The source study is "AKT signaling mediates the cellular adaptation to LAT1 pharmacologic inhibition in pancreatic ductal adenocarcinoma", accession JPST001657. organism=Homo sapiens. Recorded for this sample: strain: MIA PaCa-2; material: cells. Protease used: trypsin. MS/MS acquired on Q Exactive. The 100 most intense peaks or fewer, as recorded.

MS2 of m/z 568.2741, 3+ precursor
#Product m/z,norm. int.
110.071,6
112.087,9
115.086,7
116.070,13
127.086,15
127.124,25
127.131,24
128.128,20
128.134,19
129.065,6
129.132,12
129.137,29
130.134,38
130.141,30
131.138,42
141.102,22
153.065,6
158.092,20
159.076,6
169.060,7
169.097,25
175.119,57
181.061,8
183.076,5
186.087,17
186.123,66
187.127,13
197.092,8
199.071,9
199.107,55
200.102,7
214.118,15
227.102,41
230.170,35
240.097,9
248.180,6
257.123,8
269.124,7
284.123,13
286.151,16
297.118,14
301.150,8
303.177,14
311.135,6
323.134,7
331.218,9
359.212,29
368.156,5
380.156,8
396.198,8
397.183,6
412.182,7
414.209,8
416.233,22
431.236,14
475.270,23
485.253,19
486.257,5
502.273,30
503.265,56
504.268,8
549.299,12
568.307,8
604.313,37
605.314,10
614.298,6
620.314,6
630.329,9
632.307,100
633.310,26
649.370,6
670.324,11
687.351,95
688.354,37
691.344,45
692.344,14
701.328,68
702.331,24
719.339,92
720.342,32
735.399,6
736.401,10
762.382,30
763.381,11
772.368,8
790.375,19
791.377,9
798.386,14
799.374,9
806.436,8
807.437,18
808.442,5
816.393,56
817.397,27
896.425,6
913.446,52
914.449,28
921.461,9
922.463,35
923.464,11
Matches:
- [+229.1629]-EGSESAPEGQAQQR (90%)
PTMs: a TMT 6/10/11-plex tag on the N-terminus
Formula: C65[13C]4H112N21[15N]O28
Calculated mass: 1701.8121 Da
Bonds covered: 13 of 13
Protein: Y-box-binding protein 1 (YBX1, P67809)
Precursor neutral mass: 1701.800 Da
Peptide ends: one end was not made by the enzyme
Peaks accounted for: 175.119 [y1]; 303.177 [y2]; 431.236 [y3]; 502.273 [y4]; 630.329 [y5]; 687.351 [y6]; 816.393 [y7]; 913.446 [y8]; 359.212 [b1]; 416.233 [b2]; 503.265 [b3]; 632.307 [b4]; 719.339 [b5]; 790.375 [b6]; 158.092 [y1-NH3]; 286.151 [y2-NH3]; 414.209 [y3-NH3]; 670.324 [y6-NH3]; 798.386 [y7-H2O]; 799.374 [y7-NH3]; 896.425 [y8-NH3]; 485.253 [b3-H2O]; 614.298 [b4-H2O]; 701.328 [b5-H2O]; 772.368 [b6-H2O]; 331.218 [a1]; 475.270 [a3]; 604.313 [a4]; 691.344 [a5]; 762.382 [a6]; 141.102 [internal-AP-CO]; 159.076 [internal-SA]; 169.097 [internal-AP]; 186.087 [internal-GQ]; 199.107 [internal-PE-CO]; 200.102 [internal-QA]; 227.102 [internal-PE]; 257.123 [internal-QQ]; 284.123 [internal-PEG]; 412.182 [internal-PEGQ]; 112.087 [Imm-R-NH3]; 230.170 [cleaved tag]; 127.124 [reporter]; 127.131 [reporter]; 128.128 [reporter]; 128.134 [reporter]; 129.132 [reporter]; 129.137 [reporter]; 130.134 [reporter]; 130.141 [reporter]; 131.138 [reporter]; 486.257 [b3-H2O M+1]; 504.268 [b3 M+1]; 605.314 [a4 M+1]; 633.310 [b4 M+1]; 688.354 [y6 M+1]; 692.344 [a5 M+1]; 702.331 [b5-H2O M+1]; 720.342 [b5 M+1]; 763.381 [a6 M+1]; 791.377 [b6 M+1]; 817.397 [y7 M+1]; 914.449 [y8 M+1]